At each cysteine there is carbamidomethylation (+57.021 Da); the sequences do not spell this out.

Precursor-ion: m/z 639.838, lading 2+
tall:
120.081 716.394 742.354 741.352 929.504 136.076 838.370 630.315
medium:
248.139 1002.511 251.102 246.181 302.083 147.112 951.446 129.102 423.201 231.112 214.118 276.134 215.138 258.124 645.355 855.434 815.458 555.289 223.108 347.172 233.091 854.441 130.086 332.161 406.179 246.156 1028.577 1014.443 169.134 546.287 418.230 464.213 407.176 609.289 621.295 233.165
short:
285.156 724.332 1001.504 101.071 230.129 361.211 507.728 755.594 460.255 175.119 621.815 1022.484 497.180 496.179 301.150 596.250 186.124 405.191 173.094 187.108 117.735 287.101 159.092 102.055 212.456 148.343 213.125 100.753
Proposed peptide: YSVNVAVQGDVK
Estimated confidence: firm
Mods: none; Share of listed intensity explained: 36%; Cleavages seen: 10 of 11; Protein's organism: Liquorilactobacillus hordei; Measured neutral mass: 1277.661 Da; Stretches of unproven order: Y1-S2
Ions assigned: 101.071 [immonium Q], 129.102 [y(1)-H2O], 130.086 [y(1)-NH3], 136.076 [immonium Y], 147.112 [y(1)], 223.108 [a(2)], 233.091 [b(2)-H2O], 246.181 [y(2)], 251.102 [b(2)], 285.156 [internal-NVA], 301.150 [internal-SVN], 332.161 [b(3)-H2O], 361.211 [y(3)], 418.230 [y(4)], 464.213 [b(4)], 546.287 [y(5)], 645.355 [y(6)], 716.394 [y(7)], 815.458 [y(8)], 929.504 [y(9)], 1028.577 [y(10)]
Apparently also in the isolation window: QFFIGEGHDVK (2+, m/z 638.82): 276.134 [b(2)], 423.201 [b(3)], 555.289 [y(5)], 741.352 [y(7)], 854.441 [y(8)], 1001.504 [y(9)]

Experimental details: Sample conditions: organism: Liquorilactobacillus hordei; strain: TMW 1.1822; material: whole culture cells; treatment: none (single culture); time: 10 hour; medium: water kefir medium. The sample was digested using trypsin. The peptide ions were fragmented by HCD; the mass spectrometer was Q Exactive HF.